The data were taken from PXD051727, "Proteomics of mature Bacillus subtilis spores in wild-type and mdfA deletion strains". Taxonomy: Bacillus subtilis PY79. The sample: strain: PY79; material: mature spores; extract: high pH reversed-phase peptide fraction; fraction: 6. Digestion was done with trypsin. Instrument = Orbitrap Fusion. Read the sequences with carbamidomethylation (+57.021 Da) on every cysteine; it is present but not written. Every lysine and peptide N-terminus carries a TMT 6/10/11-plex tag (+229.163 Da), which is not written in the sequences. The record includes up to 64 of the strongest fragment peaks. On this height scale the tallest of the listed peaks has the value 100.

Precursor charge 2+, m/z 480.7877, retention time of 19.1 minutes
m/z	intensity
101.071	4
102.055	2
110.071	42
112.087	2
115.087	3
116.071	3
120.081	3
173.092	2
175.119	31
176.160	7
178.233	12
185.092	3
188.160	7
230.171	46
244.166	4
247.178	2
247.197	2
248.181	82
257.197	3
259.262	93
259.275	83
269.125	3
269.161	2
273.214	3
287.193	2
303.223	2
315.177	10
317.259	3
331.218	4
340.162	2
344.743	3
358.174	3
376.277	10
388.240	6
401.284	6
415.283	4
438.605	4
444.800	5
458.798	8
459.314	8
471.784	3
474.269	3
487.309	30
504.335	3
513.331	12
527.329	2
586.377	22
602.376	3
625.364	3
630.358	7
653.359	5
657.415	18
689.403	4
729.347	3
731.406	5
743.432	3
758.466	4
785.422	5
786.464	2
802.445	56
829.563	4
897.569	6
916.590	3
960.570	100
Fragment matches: y1 +R (175.119), y4 +VAE (474.269), y6 +GV (630.358), b1 +T (331.218), b2 +G (388.240), b3 +V (487.309), b4 +V (586.377), b5 +A (657.415), b6 +E (786.464), y3-NH3 (358.174), a1 (303.223), a3 (459.314), a6 (758.466), p-H2O²⁺ (471.784), p (960.570), Imm-E (102.055), Imm-R-NH3 (112.087), cleaved tag (230.171)
Assignment: TGVVAER [firm, 99%]
Modifications: only the fixed ones | Elemental formula: C38[13C]4H74N11[15N]O13 | Monoisotopic mass: 959.5603 Da | Error: +0.6 ppm | Bond coverage: 6 of 6 | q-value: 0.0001 | Precursor neutral mass: 959.561 Da